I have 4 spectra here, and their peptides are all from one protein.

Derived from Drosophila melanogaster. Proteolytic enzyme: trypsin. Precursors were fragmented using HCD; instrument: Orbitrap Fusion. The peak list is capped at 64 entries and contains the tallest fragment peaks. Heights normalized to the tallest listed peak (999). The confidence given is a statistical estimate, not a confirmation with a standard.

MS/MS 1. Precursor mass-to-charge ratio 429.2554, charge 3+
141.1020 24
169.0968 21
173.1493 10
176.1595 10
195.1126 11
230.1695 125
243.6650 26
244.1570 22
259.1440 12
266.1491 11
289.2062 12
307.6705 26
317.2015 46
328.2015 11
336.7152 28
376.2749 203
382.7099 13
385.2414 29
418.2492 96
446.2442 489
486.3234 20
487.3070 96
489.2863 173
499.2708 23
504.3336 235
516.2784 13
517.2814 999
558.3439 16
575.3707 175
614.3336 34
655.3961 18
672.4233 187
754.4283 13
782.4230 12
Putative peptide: [TMT6plex]-SEAPPAQK[TMT6plex]
Probability: 99%
Alternative assignments: nothing close
Peaks accounted for:
141.1020 24 int(AP-CO)
169.0968 21 int(AP)
173.1493 10 ?
176.1595 10 ?
195.1126 11 int(PP)
230.1695 125 cleaved tag
243.6650 26 ?
244.1570 22 y2-NH3++
259.1440 12 ?
266.1491 11 int(APP)
289.2062 12 a1+
307.6705 26 ?
317.2015 46 b1+
328.2015 11 y4-NH3++
336.7152 28 y4++
376.2749 203 y1+
382.7099 13 ?
385.2414 29 y5++
418.2492 96 a2+
446.2442 489 b2+
486.3234 20 y2-H2O+
487.3070 96 y2-NH3+
489.2863 173 a3+
499.2708 23 b3-H2O+
504.3336 235 y2+
516.2784 13 ?
517.2814 999 b3+
558.3439 16 y3-NH3+
575.3707 175 y3+
614.3336 34 b4+
655.3961 18 y4-NH3+
672.4233 187 y4+
754.4283 13 a6+
782.4230 12 b6+

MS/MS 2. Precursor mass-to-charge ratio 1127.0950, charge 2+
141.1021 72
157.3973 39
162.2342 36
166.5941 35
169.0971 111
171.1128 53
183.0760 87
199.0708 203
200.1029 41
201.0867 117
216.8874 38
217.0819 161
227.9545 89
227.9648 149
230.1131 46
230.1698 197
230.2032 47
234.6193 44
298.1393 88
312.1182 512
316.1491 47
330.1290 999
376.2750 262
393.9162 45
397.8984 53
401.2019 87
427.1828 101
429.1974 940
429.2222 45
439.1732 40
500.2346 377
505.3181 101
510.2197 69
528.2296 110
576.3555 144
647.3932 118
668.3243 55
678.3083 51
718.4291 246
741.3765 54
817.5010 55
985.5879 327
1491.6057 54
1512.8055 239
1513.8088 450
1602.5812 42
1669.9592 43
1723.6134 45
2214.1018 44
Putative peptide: [Acetyl]-ASEVAQIPAEETPAVAAAEK[TMT6plex]
Probability: 99%
Alternative assignments: nothing close
Peaks accounted for:
141.1021 72 int(PA-CO)
157.3973 39 ?
162.2342 36 ?
166.5941 35 ?
169.0971 111 int(PA)
171.1128 53 int(VA)
183.0760 87 b2-H2O+
199.0708 203 int(SE-H2O)
200.1029 41 int(AQ)
201.0867 117 b2+
216.8874 38 ?
217.0819 161 int(SE)
227.9545 89 ?
227.9648 149 ?
230.1131 46 ?
230.1698 197 cleaved tag
230.2032 47 ?
234.6193 44 ?
298.1393 88 int(PAE)
312.1182 512 b3-H2O+
316.1491 47 int(SEV)
330.1290 999 b3+
376.2750 262 y1+
393.9162 45 ?
397.8984 53 ?
401.2019 87 a4+
427.1828 101 int(PAEE)
429.1974 940 b4+
429.2222 45 ?
439.1732 40 ?
500.2346 377 b5+
505.3181 101 y2+
510.2197 69 ?
528.2296 110 int(PAEET)
576.3555 144 y3+
647.3932 118 y4+
668.3243 55 ?
678.3083 51 ?
718.4291 246 y5+
741.3765 54 b7+
817.5010 55 y6+
985.5879 327 y8+
1491.6057 54 ?
1512.8055 239 y13+
1513.8088 450 ?
1602.5812 42 ?
1669.9592 43 ?
1723.6134 45 ?
2214.1018 44 ?

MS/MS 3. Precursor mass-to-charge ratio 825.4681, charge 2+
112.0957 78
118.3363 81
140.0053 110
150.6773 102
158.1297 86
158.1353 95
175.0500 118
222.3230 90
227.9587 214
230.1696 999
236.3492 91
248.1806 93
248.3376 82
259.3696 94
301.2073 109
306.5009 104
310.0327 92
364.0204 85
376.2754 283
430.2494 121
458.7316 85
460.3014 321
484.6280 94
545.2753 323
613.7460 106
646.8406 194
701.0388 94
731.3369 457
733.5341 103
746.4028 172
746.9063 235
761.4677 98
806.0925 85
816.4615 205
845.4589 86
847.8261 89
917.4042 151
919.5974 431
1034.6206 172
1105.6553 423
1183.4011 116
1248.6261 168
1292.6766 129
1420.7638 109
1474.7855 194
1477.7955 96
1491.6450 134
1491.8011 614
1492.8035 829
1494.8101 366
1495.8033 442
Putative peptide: [TMT6plex]-AEDADGEK[TMT6plex]K[TMT6plex]
Probability: 99%
Alternative assignments: nothing close
Peaks accounted for:
112.0957 78 ?
118.3363 81 ?
140.0053 110 ?
150.6773 102 ?
158.1297 86 ?
158.1353 95 ?
175.0500 118 ?
222.3230 90 ?
227.9587 214 ?
230.1696 999 cleaved tag
236.3492 91 ?
248.1806 93 ?
248.3376 82 ?
259.3696 94 ?
301.2073 109 b1+
306.5009 104 ?
310.0327 92 ?
364.0204 85 ?
376.2754 283 y1+
430.2494 121 b2+
458.7316 85 ?
460.3014 321 y4++
484.6280 94 ?
545.2753 323 b3+
613.7460 106 ?
646.8406 194 ?
701.0388 94 ?
731.3369 457 b5+
733.5341 103 y2+
746.4028 172 ?
746.9063 235 ?
761.4677 98 ?
806.0925 85 ?
816.4615 205 precursor-H2O++
845.4589 86 ?
847.8261 89 ?
917.4042 151 b7+
919.5974 431 y4+
1034.6206 172 y5+
1105.6553 423 y6+
1183.4011 116 ?
1248.6261 168 ?
1292.6766 129 ?
1420.7638 109 ?
1474.7855 194 ?
1477.7955 96 ?
1491.6450 134 ?
1491.8011 614 ?
1492.8035 829 ?
1494.8101 366 ?
1495.8033 442 ?

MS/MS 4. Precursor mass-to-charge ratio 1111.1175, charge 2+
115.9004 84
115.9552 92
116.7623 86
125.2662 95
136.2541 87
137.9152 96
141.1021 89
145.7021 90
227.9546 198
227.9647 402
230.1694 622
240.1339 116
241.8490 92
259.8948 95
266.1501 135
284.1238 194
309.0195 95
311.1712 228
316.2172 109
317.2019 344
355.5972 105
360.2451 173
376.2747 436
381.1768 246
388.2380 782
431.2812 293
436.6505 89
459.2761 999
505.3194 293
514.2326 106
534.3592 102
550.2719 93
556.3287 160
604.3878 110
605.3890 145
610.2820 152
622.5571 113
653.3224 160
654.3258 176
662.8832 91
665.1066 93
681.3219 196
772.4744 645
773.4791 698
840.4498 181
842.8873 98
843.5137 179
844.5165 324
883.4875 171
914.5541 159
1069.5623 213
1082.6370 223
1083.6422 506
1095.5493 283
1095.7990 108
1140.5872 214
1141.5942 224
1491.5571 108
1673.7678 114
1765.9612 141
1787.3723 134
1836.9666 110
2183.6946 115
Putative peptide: [TMT6plex]-SAAPPADSAAAPAAAPAVEK[TMT6plex]
Probability: 99%
Alternative assignments: nothing close
Peaks accounted for:
115.9004 84 ?
115.9552 92 ?
116.7623 86 ?
125.2662 95 ?
136.2541 87 ?
137.9152 96 ?
141.1021 89 ?
145.7021 90 ?
227.9546 198 ?
227.9647 402 ?
230.1694 622 cleaved tag
240.1339 116 int(AAP)
241.8490 92 ?
259.8948 95 ?
266.1501 135 int(APP)
284.1238 194 int(PAD)
309.0195 95 ?
311.1712 228 int(AAAP)
316.2172 109 ?
317.2019 344 b1+
355.5972 105 ?
360.2451 173 a2+
376.2747 436 y1+
381.1768 246 int(PPAD)
388.2380 782 b2+
431.2812 293 a3+
436.6505 89 ?
459.2761 999 b3+
505.3194 293 y2+
514.2326 106 ?
534.3592 102 ?
550.2719 93 ?
556.3287 160 b4+
604.3878 110 y3+
605.3890 145 ?
610.2820 152 ?
622.5571 113 ?
653.3224 160 ?
654.3258 176 ?
662.8832 91 ?
665.1066 93 ?
681.3219 196 ?
772.4744 645 y5+
773.4791 698 ?
840.4498 181 ?
842.8873 98 ?
843.5137 179 y6+
844.5165 324 ?
883.4875 171 ?
914.5541 159 y7+
1069.5623 213 ?
1082.6370 223 y9+
1083.6422 506 ?
1095.5493 283 ?
1095.7990 108 ?
1140.5872 214 ?
1141.5942 224 ?
1491.5571 108 ?
1673.7678 114 ?
1765.9612 141 ?
1787.3723 134 ?
1836.9666 110 ?
2183.6946 115 ?

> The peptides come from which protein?
Failed axon connections (fax, Q95RI5).

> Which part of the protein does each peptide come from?
ASEVAQIPAEETPAVAAAEK (2-21), SAAPPADSAAAPAAAPAVEK (28-47), AEDADGEKK (48-56), SEAPPAQK (86-93).

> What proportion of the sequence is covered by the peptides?
The coverage comes to 57 of 418 residues, or 14%.